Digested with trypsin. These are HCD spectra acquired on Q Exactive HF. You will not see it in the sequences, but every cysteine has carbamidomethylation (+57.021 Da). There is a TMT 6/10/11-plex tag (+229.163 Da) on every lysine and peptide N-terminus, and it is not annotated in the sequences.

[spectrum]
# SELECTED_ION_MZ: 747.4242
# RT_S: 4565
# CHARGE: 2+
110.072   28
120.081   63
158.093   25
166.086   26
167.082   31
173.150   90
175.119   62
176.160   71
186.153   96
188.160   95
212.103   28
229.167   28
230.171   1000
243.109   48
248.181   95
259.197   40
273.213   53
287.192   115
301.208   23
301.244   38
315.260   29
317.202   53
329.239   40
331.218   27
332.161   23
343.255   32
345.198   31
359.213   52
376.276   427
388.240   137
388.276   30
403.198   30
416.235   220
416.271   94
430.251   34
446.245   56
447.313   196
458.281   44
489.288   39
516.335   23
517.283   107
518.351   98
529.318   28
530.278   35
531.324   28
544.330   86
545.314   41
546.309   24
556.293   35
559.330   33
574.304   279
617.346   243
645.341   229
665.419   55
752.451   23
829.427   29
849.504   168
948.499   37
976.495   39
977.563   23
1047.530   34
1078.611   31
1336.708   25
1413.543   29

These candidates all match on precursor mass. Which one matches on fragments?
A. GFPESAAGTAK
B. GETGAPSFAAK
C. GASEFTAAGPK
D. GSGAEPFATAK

Option B. Matched b and y ions by option: 4 for A, 17 for B, 3 for C and 4 for D.

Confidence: confident
Fragment matches: 376.276 is y1 +K, 447.313 is y2 +A, 518.351 is y3 +A, 665.419 is y4 +F, 752.451 is y5 +S, 849.504 is y6 +P, 977.563 is y8 +GA, 489.288 is y8(2+), 1078.611 is y9 +T, 287.192 is b1 +G, 416.235 is b2 +E, 517.283 is b3 +T, 574.304 is b4 +G, 645.341 is b5 +A, 829.427 is b7 +PS, 976.495 is b8 +F, 1047.530 is b9 +A, 556.293 is b4-H2O, 259.197 is a1, 388.240 is a2, 546.309 is a4, 617.346 is a5, 948.499 is a8, 332.161 is int(PSF), 403.198 is int(APSF), 120.081 is immonium F, 230.171 is tag ion